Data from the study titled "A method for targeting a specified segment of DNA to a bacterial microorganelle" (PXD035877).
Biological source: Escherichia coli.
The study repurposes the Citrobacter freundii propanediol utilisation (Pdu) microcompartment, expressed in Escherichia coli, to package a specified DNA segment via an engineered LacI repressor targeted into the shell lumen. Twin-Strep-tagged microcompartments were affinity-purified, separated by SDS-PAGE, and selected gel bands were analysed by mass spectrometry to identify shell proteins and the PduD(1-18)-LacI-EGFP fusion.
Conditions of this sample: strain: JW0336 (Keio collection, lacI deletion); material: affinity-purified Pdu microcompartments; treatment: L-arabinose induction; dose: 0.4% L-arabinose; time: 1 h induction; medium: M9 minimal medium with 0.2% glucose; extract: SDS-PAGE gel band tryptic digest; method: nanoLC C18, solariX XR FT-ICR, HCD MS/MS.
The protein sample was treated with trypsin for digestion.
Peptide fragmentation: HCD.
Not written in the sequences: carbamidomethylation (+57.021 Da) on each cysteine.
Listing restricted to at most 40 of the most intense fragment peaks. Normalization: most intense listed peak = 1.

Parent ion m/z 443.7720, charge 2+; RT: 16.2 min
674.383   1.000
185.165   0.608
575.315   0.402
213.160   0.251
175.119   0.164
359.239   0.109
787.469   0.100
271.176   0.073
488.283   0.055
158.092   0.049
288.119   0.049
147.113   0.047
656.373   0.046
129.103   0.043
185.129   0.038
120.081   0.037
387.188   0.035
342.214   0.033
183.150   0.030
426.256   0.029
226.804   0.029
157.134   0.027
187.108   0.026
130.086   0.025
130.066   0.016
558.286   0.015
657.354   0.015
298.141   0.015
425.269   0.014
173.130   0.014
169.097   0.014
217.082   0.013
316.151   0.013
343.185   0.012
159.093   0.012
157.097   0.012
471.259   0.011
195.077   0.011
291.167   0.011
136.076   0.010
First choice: VIVSEALR (confidence 99%)
Modifications: none
Calculated mass: 885.5284 Da
Mass error: +1.2 ppm
Matched intensity: 90%
Protein: Protein ElaA (elaA, P0AEH3)
Organism: Escherichia coli
Order not fixed by the main ion series: A6-L7
Identified fragments:
175.119,y1
359.239,y3
488.283,y4
575.315,y5
674.383,y6
787.469,y7
213.160,b2
158.092,y1-NH3
271.176,y2-NH3
342.214,y3-NH3
471.259,y4-NH3
558.286,y5-NH3
656.373,y6-H2O
657.354,y6-NH3
185.165,a2
157.134,internal AL-CO
169.097,internal VS-H2O
185.129,internal AL
187.108,internal VS
217.082,internal SE
288.119,internal SEA
298.141,internal VSE-H2O
316.151,internal VSE
387.188,internal VSEA
159.093,y1-NH3 iso1